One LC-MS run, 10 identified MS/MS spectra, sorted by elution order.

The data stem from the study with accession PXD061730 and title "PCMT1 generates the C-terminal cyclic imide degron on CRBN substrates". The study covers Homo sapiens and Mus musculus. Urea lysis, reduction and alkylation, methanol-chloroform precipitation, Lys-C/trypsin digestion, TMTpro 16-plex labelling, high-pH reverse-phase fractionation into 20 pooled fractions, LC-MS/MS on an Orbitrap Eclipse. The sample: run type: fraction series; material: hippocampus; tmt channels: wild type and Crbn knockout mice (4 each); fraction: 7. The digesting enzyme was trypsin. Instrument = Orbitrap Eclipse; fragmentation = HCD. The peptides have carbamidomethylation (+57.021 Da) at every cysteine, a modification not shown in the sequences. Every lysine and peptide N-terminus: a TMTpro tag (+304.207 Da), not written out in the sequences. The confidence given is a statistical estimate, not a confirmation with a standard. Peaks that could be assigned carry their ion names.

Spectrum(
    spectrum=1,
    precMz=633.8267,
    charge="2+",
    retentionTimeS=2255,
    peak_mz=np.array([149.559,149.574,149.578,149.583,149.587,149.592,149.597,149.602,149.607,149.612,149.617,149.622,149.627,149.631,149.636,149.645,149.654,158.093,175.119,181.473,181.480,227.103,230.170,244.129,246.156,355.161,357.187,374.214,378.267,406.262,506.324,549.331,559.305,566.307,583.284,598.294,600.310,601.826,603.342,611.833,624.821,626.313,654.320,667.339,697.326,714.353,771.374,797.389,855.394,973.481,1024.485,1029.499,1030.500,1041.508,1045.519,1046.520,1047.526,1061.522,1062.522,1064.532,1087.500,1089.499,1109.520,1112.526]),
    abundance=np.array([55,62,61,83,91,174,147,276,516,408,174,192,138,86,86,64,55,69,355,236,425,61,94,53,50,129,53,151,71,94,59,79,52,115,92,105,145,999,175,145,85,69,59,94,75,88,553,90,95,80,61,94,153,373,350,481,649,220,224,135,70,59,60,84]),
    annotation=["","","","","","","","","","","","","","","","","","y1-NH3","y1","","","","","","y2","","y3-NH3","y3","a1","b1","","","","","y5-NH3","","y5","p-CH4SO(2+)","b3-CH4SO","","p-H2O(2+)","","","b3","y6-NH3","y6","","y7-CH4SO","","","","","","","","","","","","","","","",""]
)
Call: TM(ox)NPEQAR [0.90]

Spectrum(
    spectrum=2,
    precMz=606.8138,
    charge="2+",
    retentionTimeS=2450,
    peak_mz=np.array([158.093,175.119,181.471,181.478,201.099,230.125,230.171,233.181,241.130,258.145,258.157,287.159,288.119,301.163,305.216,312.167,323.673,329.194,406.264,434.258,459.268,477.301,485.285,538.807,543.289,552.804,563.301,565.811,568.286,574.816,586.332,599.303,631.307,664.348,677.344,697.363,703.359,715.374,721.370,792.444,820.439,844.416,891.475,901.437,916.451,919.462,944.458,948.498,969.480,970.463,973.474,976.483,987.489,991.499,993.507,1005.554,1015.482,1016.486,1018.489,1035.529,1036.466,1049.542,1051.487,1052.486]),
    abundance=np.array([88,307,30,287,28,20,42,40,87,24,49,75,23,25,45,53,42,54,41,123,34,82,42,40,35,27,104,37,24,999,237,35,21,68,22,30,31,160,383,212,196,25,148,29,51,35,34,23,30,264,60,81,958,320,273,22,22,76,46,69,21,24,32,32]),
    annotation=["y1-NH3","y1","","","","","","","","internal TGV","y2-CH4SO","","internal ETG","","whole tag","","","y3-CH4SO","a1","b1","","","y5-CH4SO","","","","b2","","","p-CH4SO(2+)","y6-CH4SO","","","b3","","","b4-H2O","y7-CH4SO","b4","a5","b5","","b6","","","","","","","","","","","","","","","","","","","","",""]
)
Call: EETGVAM(ox)R [0.99]

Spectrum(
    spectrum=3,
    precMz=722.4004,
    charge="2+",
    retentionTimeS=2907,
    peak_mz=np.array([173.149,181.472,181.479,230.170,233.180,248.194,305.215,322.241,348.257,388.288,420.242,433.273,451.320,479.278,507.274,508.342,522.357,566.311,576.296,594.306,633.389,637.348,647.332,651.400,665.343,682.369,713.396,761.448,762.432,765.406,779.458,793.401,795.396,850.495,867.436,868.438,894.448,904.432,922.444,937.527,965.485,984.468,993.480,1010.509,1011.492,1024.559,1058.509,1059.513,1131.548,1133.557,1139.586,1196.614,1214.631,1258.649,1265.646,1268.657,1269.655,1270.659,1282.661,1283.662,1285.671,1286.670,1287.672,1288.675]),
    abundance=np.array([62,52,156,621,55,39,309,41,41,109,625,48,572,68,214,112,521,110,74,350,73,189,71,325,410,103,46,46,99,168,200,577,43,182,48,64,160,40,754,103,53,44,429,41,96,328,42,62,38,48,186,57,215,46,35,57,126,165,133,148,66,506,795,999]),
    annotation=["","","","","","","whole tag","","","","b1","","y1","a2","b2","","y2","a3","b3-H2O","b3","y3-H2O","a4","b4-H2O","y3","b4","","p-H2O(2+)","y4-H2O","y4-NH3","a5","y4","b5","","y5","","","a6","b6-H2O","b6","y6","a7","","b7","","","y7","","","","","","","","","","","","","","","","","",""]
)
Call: DSSAQEAK [0.99]

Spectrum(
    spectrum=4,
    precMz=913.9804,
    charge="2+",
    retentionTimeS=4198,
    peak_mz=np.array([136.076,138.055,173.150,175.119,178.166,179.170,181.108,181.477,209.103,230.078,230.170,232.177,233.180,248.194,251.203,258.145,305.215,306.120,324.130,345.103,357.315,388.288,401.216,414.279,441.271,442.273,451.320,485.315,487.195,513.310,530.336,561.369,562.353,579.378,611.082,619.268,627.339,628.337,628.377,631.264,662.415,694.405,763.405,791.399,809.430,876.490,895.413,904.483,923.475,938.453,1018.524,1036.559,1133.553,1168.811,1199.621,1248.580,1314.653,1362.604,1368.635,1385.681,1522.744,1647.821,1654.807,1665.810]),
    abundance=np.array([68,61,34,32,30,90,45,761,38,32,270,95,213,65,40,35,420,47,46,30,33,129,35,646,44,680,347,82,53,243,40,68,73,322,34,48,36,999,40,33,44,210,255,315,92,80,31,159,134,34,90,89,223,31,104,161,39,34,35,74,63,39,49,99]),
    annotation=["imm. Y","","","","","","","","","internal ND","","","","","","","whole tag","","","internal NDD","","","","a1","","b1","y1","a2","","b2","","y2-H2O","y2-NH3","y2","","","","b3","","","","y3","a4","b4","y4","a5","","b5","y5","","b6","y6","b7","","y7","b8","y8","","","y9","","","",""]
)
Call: HADYLNDDQK [0.99]

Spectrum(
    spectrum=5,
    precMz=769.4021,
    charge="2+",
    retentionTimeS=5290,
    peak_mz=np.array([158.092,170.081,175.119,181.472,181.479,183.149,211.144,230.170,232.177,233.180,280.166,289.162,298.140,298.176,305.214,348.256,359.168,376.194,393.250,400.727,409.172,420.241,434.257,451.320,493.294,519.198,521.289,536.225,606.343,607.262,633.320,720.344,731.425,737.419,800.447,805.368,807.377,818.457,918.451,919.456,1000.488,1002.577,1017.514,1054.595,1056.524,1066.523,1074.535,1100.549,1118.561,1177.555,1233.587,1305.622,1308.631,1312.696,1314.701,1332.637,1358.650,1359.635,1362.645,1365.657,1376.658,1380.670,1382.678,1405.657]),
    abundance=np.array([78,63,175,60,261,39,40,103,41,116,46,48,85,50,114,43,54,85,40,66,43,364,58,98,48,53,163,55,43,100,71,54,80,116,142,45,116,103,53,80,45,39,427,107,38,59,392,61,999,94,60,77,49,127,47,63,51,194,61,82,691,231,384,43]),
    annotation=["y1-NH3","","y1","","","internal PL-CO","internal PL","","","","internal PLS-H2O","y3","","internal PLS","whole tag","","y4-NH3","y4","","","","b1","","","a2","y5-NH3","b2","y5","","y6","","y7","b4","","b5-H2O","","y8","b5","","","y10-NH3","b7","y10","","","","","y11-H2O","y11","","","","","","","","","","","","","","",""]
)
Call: DTPLSLACSGGR [0.99]

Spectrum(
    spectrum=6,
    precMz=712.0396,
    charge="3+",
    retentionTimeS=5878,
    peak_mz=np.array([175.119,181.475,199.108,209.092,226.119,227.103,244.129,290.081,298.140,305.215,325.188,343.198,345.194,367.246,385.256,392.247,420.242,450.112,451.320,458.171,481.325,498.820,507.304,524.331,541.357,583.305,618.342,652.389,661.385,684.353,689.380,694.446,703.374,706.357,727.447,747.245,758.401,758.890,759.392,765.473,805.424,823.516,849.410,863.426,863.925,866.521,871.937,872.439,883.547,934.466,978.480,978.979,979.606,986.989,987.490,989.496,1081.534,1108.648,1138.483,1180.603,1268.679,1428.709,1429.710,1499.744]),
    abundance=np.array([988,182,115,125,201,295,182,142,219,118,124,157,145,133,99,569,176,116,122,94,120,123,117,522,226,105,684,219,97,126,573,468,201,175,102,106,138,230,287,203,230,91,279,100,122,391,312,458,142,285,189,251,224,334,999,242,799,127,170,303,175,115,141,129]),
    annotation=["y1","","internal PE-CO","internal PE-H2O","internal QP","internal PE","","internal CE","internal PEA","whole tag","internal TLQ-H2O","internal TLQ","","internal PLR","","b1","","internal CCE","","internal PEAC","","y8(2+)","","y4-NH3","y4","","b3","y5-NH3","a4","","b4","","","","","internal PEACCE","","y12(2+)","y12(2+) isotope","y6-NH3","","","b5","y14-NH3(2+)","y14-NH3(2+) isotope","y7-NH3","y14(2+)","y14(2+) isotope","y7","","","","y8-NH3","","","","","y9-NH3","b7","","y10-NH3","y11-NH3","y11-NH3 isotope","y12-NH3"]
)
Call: SPEACCELTLQPLRR [0.99]

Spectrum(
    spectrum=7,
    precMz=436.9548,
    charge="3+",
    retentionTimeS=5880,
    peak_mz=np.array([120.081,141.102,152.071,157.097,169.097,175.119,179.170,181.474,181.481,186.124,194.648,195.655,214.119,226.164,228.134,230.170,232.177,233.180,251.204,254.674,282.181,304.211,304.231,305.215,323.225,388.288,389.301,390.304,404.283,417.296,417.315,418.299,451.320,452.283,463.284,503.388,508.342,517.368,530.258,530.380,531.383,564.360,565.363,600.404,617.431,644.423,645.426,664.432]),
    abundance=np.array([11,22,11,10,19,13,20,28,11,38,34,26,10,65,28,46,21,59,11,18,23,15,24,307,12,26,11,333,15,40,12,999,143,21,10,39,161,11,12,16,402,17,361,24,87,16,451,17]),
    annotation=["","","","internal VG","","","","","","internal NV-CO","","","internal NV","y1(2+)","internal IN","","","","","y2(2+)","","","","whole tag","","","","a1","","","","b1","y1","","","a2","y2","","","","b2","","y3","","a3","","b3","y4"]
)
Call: IINVGGK [0.95]

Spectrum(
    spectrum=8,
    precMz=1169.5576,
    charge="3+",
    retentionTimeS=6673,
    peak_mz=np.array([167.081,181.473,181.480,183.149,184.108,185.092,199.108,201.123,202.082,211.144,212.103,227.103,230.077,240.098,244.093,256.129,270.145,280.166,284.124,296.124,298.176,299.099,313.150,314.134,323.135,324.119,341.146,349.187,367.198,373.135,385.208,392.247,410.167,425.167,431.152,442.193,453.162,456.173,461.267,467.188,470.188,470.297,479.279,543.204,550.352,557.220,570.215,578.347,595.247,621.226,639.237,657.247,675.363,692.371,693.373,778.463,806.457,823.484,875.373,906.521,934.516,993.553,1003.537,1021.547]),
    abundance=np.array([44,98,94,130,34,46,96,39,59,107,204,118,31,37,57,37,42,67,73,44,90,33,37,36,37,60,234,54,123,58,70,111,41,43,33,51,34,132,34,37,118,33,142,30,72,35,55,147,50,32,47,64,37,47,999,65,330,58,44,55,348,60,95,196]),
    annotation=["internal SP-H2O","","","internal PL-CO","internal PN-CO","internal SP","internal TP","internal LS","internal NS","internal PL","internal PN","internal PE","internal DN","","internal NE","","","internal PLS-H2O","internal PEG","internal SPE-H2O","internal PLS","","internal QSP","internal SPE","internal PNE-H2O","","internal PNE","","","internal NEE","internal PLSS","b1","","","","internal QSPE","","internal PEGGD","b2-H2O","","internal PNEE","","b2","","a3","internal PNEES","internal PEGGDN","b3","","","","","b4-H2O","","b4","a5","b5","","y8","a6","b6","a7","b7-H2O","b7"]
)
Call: SSVDIQSPEGGDNSVPLSSIEQTPNEESSNV [0.90]

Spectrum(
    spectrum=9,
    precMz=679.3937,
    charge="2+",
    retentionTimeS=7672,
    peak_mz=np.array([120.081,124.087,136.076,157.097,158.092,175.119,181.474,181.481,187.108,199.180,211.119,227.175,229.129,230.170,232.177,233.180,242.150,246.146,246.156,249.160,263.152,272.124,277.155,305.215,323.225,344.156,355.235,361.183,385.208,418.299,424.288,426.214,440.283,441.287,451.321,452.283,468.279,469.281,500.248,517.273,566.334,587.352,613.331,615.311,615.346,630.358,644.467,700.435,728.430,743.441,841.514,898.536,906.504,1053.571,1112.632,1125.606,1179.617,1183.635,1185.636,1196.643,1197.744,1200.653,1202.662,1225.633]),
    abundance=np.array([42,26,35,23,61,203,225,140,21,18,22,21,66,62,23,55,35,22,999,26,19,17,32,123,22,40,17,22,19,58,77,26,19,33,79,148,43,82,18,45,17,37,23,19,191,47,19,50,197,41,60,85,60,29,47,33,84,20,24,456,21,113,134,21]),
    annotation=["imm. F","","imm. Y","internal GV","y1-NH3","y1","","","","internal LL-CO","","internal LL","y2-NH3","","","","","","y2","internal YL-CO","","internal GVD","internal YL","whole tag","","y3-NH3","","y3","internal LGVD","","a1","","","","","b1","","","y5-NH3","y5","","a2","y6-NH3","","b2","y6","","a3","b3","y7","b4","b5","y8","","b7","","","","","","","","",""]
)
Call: FYLLGVDAR [0.99]

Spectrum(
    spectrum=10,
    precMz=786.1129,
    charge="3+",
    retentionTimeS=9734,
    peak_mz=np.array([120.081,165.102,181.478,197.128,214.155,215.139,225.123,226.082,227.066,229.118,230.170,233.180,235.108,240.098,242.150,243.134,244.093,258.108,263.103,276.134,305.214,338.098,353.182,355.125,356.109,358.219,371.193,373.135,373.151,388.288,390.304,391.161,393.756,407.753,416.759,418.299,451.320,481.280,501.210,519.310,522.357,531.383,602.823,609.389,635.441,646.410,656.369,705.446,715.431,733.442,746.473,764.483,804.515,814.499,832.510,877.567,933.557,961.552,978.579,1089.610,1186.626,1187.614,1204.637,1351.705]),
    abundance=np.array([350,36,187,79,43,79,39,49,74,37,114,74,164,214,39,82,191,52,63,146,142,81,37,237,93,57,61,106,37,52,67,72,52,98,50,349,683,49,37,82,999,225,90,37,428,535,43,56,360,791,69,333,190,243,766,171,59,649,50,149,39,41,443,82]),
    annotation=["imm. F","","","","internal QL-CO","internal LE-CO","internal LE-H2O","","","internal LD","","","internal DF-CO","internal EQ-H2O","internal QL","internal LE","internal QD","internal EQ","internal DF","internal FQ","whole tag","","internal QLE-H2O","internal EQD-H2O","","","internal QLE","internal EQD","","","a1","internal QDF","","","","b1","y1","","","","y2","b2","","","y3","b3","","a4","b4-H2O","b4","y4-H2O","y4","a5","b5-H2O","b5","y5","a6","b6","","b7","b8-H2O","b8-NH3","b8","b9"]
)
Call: LLDSVEQDFQLEIAK [0.99]